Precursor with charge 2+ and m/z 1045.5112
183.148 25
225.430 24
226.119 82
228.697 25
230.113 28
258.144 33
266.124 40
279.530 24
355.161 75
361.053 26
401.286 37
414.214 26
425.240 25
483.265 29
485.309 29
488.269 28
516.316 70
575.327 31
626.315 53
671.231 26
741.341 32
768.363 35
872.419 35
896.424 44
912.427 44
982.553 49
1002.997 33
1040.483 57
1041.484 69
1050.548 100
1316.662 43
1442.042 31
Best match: GSPQEYLHQPLVDYSTQK
P(correct): 60%
Explained peaks: y9 = 1050.548, internal-PQE = 355.161, b9 M+1 = 1041.484, b9 = 1040.483, y5 = 626.315, b8 = 912.427, y2-17 = 258.144, y6 = 741.341, internal-YLH = 414.214, internal-PLVD = 425.240

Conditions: Sample species: Chlorobaculum tepidum TLS. The peptides come from proteins digested with trypsin. Fragmented by HCD.